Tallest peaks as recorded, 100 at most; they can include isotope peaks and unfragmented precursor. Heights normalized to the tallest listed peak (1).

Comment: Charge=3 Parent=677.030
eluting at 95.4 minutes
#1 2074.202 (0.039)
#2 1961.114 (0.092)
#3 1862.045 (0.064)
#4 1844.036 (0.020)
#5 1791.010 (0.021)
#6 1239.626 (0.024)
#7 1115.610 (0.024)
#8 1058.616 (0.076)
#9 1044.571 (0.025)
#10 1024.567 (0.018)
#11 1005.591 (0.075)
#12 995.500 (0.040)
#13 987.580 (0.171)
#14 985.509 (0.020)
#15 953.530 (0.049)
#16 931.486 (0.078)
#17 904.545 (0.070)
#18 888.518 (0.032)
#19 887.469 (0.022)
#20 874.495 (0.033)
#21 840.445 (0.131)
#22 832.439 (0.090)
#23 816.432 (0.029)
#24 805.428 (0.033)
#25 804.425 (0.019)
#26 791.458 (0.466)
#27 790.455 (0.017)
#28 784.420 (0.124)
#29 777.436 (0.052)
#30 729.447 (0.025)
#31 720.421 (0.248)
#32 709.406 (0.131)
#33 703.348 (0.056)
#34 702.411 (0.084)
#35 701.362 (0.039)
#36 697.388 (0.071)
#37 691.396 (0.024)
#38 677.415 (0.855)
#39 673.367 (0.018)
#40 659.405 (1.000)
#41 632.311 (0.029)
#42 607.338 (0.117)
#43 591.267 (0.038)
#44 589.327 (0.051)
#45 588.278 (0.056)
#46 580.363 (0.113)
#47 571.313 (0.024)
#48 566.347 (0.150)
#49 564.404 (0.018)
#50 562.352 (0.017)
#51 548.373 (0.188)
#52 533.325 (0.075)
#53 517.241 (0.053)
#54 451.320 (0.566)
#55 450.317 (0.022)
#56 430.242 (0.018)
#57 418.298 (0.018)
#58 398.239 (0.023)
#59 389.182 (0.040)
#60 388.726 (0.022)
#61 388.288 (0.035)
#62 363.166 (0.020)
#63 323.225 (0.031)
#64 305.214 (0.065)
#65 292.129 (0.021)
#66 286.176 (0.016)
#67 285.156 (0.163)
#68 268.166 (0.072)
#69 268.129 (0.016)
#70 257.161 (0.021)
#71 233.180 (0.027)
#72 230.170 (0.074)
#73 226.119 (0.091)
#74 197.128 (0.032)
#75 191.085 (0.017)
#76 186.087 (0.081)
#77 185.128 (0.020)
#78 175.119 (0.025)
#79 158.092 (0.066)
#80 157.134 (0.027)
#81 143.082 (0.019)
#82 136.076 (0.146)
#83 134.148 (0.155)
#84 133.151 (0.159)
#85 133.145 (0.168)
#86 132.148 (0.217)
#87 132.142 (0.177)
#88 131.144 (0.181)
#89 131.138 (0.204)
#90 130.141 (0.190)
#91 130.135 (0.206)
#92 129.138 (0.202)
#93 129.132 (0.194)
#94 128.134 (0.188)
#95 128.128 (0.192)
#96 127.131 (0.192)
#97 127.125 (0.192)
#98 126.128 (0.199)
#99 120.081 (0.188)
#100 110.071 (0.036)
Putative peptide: NAVIPQYQALFSMDK[TMTpro]
Estimated confidence: very strong, 99%
Elemental formula: C86[13C]7H146N20[15N]2O26S; Theoretical neutral mass: 2028.0675 Da; Explained intensity: 49%; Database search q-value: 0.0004; Protein match: ATP-dependent clpX-like chaperone, mitochondrial (Clpx, Q5U2U0); Taxon: Rattus norvegicus; Measured neutral mass: 2028.068 Da; Order not shown by the fragments: N1-A2, P5-Q8
Peak assignments:
120.081  F immonium
126.128  reporter
127.125  reporter
127.131  reporter
128.128  reporter
128.134  reporter
129.132  reporter
129.138  reporter
130.135  reporter
130.141  reporter
131.138  reporter
131.144  reporter
132.142  reporter
132.148  reporter
133.145  reporter
133.151  reporter
134.148  reporter
136.076  Y immonium
158.092  a2
186.087  b2
257.161  a3
268.129  b3-NH3
285.156  b3
305.214  intact tag
363.166  internal YQA
389.182  internal PQY
398.239  b4
451.320  y1
517.241  internal PQYQ
566.347  y2
588.278  internal PQYQA
697.388  y3
701.362  internal PQYQAL
784.420  y4
816.432  y11++
931.486  y5
985.509  b9
1044.571  y6
1115.610  y7

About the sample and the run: Sample organism: Rattus norvegicus. The sample: material: hippocampus; time: young adult (8 weeks old at start); tmt mix: ethanol gavage and water gavage rats; fraction: 6. Proteolysis was carried out with trypsin. Instrument for these spectra: Q Exactive HF.